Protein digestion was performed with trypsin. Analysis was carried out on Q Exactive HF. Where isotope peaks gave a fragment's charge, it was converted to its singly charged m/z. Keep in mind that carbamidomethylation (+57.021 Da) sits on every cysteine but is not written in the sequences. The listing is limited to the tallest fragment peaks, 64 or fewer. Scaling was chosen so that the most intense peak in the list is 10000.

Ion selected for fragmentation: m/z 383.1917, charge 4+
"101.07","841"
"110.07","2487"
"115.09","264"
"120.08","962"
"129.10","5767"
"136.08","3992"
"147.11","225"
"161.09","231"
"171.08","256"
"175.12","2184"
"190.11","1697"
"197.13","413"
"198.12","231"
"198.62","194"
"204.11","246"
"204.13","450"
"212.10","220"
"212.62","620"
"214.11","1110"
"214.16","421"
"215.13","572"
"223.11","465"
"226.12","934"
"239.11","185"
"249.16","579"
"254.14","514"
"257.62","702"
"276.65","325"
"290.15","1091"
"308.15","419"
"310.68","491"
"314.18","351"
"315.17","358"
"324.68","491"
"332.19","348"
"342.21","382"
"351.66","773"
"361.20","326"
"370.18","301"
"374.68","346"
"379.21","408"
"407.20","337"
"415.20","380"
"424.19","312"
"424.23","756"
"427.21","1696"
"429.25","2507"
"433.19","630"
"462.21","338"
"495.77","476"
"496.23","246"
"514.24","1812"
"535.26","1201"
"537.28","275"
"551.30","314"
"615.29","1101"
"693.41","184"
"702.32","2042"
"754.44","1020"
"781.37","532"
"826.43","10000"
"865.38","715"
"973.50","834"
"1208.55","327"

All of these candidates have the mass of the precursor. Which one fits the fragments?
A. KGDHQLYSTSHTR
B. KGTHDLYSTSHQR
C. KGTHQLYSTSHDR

C. The b and y ions that match come to 1 for A, 4 for B and 16 for C.

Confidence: confident, 99%
Annotation: 175.12 (y1); 290.15 (y2); 427.21 (y3); 214.11 (y3²⁺); 514.24 (y4); 257.62 (y4²⁺); 615.29 (y5); 308.15 (y5²⁺); 702.32 (y6); 351.66 (y6²⁺); 865.38 (y7); 433.19 (y7²⁺); 415.20 (y10³⁺); 424.23 (b4); 212.62 (b4²⁺); 276.65 (b5²⁺); 496.23 (y4-H2O); 424.19 (y7-H2O²⁺); 407.20 (b4-NH3); 204.11 (b4-NH3²⁺); 535.26 (b5-NH3); 324.68 (b6-NH3²⁺); 239.11 (internal TH); 379.21 (internal HQL); 101.07 (Q immonium); 110.07 (H immonium); 136.08 (Y immonium)